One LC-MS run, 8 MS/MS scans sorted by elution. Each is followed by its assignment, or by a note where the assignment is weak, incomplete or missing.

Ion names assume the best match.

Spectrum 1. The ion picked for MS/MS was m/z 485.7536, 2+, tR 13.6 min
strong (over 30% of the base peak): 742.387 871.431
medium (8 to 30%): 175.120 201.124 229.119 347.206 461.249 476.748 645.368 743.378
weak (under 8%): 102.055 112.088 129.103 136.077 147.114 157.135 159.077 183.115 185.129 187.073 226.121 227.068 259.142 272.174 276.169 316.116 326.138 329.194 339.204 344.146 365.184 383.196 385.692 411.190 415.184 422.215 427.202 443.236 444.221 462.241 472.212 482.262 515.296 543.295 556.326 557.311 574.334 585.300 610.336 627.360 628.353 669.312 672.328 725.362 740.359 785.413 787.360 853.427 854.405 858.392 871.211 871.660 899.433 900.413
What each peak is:
871.431: y8
742.387: y7
461.249: y4
201.124: a2
347.206: y3
229.119: b2
175.120: y1
476.748: parent-18(2+)
645.368: y6
574.334: y5
444.221: y4-17
276.169: y2
854.405: y8-17
157.135: int(AL-28)
102.055: imm(E)
557.311: y5-17
326.138: b3
853.427: y8-18
627.360: y6-18
443.236: y4-18
556.326: y5-18
725.362: y7-17
259.142: y2-17
185.129: int(AL)
329.194: y3-18
411.190: int(ED[-18.0106]AL)
227.068: int(ED[-18.0106])
112.088: imm(R-17)
Best hit: VED[-18.0106]ALNATR, 75% / something unlisted, 25%

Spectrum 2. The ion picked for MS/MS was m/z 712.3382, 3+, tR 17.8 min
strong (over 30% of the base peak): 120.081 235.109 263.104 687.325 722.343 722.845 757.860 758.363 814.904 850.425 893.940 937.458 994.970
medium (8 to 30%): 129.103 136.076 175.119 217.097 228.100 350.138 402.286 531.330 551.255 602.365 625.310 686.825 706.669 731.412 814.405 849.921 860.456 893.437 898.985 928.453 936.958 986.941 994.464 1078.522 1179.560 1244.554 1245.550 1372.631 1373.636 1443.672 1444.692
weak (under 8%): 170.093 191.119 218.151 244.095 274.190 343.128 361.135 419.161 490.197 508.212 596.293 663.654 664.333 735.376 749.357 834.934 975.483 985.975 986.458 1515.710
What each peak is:
120.081: imm(F)
263.104: b2
722.845: y13(2+) isotope
235.109: a2
722.343: y13(2+)
687.325: y12(2+) isotope
757.860: y14(2+)
936.958: y18(2+)
602.365: y5
814.405: y15(2+)
686.825: y12(2+)
1245.550: y11 isotope
1244.554: y11
849.921: y16(2+)
731.412: y6
994.464: y19(2+)
175.119: y1
706.669: parent-17(3+)
1373.636: y12 isotope
402.286: y3
928.453: y18-17(2+)
531.330: y4
893.437: y17(2+)
350.138: b3
1443.672: y13
860.456: y7
1372.631: y12
419.161: b4-18
274.190: y2
975.483: y8
508.212: b5
361.135: int(DSSA)
985.975: y19-17(2+)
749.357: y14-17(2+)
490.197: b5-18
Best hit: FDSSALAAKD[-18.0106]GDDEEAEKVR, 45% / FDSSALAAKDGD[-18.0106]DEEAEKVR, 45% / something unlisted, 10%
Positional isomers that this scan does not fully resolve.

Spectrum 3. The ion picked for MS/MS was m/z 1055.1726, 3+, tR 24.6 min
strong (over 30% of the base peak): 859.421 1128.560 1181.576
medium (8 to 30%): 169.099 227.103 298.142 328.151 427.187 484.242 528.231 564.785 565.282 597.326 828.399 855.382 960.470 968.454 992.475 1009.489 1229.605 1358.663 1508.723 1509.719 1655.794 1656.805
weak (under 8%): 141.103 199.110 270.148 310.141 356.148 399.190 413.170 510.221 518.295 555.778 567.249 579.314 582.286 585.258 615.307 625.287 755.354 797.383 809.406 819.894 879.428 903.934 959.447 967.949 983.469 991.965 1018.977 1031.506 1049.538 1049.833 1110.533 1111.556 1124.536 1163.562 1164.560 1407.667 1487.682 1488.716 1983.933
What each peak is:
1128.560: y10
859.421: y7
1181.576: b11
1229.605: y11
597.326: b5
992.475: b9-17
328.151: a3
1656.805: y15 isotope
960.470: y8
1509.719: b14 isotope
565.282: y10(2+) isotope
564.785: y10(2+)
528.231: int(PAEET)
427.187: int(PAEE)
1358.663: y12
227.103: b2
828.399: y15(2+)
968.454: b18(2+) isotope
1508.723: b14
1009.489: b9
1655.794: y15
169.099: int(AP)
484.242: b4
298.142: int(APE)
819.894: y15-17(2+)
555.778: b10(2+)
518.295: y4
991.965: y18(2+)
1018.977: y19-17(2+)
270.148: int(TAP)
1487.682: y13
615.307: y11(2+)
585.258: int(PDAETA)
983.469: y18-17(2+)
1407.667: b13
199.110: a2
579.314: b5-18
141.103: int(AP-28)
1031.506: y9
1110.533: b10
1164.560: b11-17
399.190: int(ETAP)
1163.562: b11-18
582.286: b11-18(2+)
967.949: b18(2+)
625.287: int(PETPAE)
809.406: b7
356.148: b3
413.170: int(PDAE)
959.447: b18-17(2+)
Best hit: PEEKLPDAETAPETPAEETPATPEDTIER, 99%

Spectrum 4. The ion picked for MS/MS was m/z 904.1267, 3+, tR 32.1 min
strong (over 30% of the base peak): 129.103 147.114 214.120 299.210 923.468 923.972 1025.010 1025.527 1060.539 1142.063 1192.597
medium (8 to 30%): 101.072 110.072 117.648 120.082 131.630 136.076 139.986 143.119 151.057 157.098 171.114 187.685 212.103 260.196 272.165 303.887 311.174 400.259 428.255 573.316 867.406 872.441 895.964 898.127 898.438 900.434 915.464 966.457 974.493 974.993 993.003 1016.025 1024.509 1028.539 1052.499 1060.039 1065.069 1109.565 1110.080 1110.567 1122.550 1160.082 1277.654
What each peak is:
923.972: y18(2+)
1060.539: y21(2+)
129.103: a2
1142.063: y22(2+)
1025.010: y20(2+)
214.120: b3
1192.597: y23(2+)
147.114: y1
136.076: imm(Y)
143.119: int(GL-28)
272.165: int(GLT)
898.438: parent-17(3+)
974.993: y19(2+) isotope
428.255: b5
157.098: b2
915.464: y18-17(2+)
898.127: parent-18(3+)
1052.499: b22-18(2+)
1277.654: y25(2+)
260.196: y2
110.072: imm(H)
974.493: y19(2+)
1016.025: y20-18(2+)
400.259: a5
171.114: int(GL)
573.316: b6-18
Best hit: GVGLTYATTPM[+15.9949]GADHTAGYAVATN[+0.9840]ILK, 50% / GVGLTYATTPMGADH[+15.9949]TAGYAVATN[+0.9840]ILK, 15% / something unlisted, 35%
Positional isomers that this scan does not fully resolve.

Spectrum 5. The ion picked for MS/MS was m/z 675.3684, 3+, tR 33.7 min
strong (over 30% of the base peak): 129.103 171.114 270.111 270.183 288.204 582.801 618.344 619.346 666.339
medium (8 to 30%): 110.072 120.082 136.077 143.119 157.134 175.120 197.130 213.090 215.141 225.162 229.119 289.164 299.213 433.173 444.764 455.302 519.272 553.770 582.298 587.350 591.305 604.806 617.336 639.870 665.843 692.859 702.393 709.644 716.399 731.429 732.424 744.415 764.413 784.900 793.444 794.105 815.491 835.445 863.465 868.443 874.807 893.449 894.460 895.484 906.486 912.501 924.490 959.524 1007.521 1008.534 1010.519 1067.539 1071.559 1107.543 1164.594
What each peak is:
288.204: y2
270.183: int(LGV)
110.072: imm(H)
702.393: y5
784.900: y13(2+)
136.077: imm(Y)
1107.543: y9-17
692.859: y11(2+)
455.302: b5
433.173: int(PYGD)
868.443: b16(2+)
175.120: y1
815.491: y6
604.806: b12(2+)
299.213: b3
1071.559: b11
Best hit: KGLGVPSPYGDHLWLDIR selected as M+1, 90%

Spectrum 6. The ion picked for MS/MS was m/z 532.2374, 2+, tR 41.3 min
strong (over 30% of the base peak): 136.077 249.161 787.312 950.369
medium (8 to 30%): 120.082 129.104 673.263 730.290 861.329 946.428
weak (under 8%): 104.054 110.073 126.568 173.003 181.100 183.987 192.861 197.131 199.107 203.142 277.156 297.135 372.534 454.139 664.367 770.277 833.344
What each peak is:
787.312: y7
249.161: a2
136.077: imm(Y)
950.369: y8
730.290: b6
861.329: b7
673.263: y6
203.142: y2
770.277: y7-17
104.054: imm(M)
277.156: b2
454.139: int(NMAD[+21.9819])
Best hit: LYNMADMLA with a sodium ion in place of a proton (+21.982 Da); the site is not settled, 90%

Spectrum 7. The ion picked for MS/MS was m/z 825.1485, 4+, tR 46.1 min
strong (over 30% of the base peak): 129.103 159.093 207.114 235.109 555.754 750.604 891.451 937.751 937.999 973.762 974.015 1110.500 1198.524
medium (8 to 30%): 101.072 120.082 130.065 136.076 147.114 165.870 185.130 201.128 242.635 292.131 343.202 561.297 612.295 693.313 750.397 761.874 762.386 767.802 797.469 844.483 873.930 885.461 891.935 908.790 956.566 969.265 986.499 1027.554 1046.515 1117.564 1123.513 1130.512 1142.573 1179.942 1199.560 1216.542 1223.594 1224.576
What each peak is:
1110.500: y9
159.093: imm(W)
555.754: y9(2+)
891.451: y16(2+)
1198.524: b11-18
612.295: y10(2+)
1142.573: b21(2+)
761.874: y13(2+)
1216.542: b11
120.082: imm(F)
1223.594: y10
Best hit: EFIMDHSPTASWLSTAEAVLPADHDWVDR selected as M+1, 60% / something unlisted, 40%

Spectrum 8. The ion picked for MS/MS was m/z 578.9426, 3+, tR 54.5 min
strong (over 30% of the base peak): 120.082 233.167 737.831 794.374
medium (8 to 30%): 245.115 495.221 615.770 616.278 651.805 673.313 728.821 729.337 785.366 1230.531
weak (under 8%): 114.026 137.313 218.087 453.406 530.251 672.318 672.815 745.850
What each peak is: -
Best hit: not identified

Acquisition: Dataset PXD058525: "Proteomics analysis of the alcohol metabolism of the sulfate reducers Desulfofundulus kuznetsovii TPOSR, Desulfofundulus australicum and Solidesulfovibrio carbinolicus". Sample details: material: cells; genotype: wild type; treatment: electron donor: methanol; dose: 20 mM; medium: sulfate basal medium with cobalt and vitamin B12; time: mid-exponential phase. For digestion, trypsin was used. Spectra were recorded on Orbitrap Exploris 480 using HCD fragmentation.